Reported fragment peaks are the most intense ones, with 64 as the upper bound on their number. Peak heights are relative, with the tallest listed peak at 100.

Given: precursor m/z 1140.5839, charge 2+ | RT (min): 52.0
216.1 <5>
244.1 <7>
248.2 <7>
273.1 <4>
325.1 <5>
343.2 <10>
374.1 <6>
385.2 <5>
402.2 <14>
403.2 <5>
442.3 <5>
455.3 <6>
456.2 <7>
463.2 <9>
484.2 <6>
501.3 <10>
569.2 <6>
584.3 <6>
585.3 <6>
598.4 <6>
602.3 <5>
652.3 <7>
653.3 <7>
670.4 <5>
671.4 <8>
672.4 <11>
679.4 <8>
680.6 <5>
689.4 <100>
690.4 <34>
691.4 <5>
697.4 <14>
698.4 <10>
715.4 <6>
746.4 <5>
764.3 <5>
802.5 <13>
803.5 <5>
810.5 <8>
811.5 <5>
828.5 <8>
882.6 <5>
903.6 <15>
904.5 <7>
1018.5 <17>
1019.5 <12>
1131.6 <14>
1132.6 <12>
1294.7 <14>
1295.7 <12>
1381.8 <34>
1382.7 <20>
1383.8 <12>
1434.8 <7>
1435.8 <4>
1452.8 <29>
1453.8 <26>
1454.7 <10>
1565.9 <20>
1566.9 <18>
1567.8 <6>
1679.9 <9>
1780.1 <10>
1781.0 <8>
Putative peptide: GTNEVTLLASYLN[Deamidated]TLPENTTK
Certainty: near certain
Mods: deamidation on N13 | Error: -0.0 ppm | Taxon: Ruminiclostridium cellulolyticum | Order not fixed by the main ion series: G1-N3, Y11-L12, P16-E17, N18-T19, T20-K21
Ions assigned: y2+ (248.2); y4+ (463.2); y6+ (689.4); y7+ (802.5); y8+ (903.6); y9+ (1018.5); y11+ (1294.7); y12+ (1381.8); y13+ (1452.8); y14+ (1565.9); y16+ (1780.1); b3+ (273.1); b4+ (402.2); b5+ (501.3); b6+ (602.3); b7+ (715.4); b8+ (828.5); y6-H2O+ (671.4); y6-NH3+ (672.4); y13-H2O+ (1434.8); b4-NH3+ (385.2); b5-NH3+ (484.2); b6-H2O+ (584.3); b7-H2O+ (697.4); b8-H2O+ (810.5); b9-NH3+ (882.6); a4+ (374.1); b4+ isotope (403.2); y6+ isotope (690.4); y7+ isotope (803.5); y8+ isotope (904.5); y9+ isotope (1019.5); y11+ isotope (1295.7); y12+ isotope (1382.7); y13+ isotope (1453.8); y14+ isotope (1566.9); y16+ isotope (1781.0)

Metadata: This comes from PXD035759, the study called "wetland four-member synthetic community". Sample conditions: organism: Ruminiclostridium cellulolyticum + Desulfovibrio vulgaris + Methanospirillum hungatei + Methanosaeta concilii; strain: H10 + Hildenborough + JF-1 + GP6; material: cells (quad-culture cell pellet); medium: modified VM medium with 10 g/L cellulose. The digesting enzyme was trypsin. Acquired on LTQ Orbitrap Elite with HCD. Fragments were measured at unit resolution, so match them within 0.5 m/z.